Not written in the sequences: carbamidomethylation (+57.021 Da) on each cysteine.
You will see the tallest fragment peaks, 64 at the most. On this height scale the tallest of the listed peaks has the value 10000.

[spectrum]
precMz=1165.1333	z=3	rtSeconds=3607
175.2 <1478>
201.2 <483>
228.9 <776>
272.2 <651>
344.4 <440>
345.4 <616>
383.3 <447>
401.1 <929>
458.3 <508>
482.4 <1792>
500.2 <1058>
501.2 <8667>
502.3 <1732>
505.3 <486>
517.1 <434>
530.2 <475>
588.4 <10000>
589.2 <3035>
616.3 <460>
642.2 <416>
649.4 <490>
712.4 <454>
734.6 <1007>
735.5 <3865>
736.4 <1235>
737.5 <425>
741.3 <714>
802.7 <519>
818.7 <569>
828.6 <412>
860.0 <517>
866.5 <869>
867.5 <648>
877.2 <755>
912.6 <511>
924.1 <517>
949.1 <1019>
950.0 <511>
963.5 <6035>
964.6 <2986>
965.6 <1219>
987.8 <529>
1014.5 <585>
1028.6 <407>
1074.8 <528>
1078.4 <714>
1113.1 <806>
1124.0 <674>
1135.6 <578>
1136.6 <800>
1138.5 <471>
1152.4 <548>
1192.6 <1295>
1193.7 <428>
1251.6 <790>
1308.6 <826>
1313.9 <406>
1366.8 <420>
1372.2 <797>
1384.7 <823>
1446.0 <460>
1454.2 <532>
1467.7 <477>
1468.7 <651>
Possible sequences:
1. VGDEVIVHCNQDDGDDEECN(deam)GGDPMFSPTQR, probability 95%
Modified residues: deamidation on N20
Protein: Alcohol dehydrogenase (adhA, Q49134)
Location: 122-152
Species: Methylorubrum extorquens
Precursor neutral mass: 3492.378 Da
Fragment annotation:
  175.2 y1
  272.2 b3
  383.3 b4-18
  401.1 b4
  482.4 y8^2 or b5-18
  500.2 b5
  501.2 y4
  502.3 y4+i
  505.3 b9^2
  588.4 y5
  589.2 y5+i
  712.4 b7
  734.6 y13^2
  735.5 y6
  736.4 y6+i
  741.3 b13^2
  866.5 y7
  963.5 y8
  964.6 y8+i
  1078.4 y9
  1113.1 y20-18^2 or y29^3
  1135.6 y10
  1192.6 y11
  1193.7 y11+i
  1251.6 b11
  1366.8 b12
  1467.7 y13

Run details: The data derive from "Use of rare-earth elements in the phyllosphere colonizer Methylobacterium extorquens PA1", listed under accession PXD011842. Material from Methylorubrum extorquens PA1 was analysed. Sample details: strain: PA1; material: bacterial cells. Digestion protease: trypsin. Setup: Orbitrap Fusion, HCD. Low-resolution MS/MS; allow 0.5 m/z on fragment masses.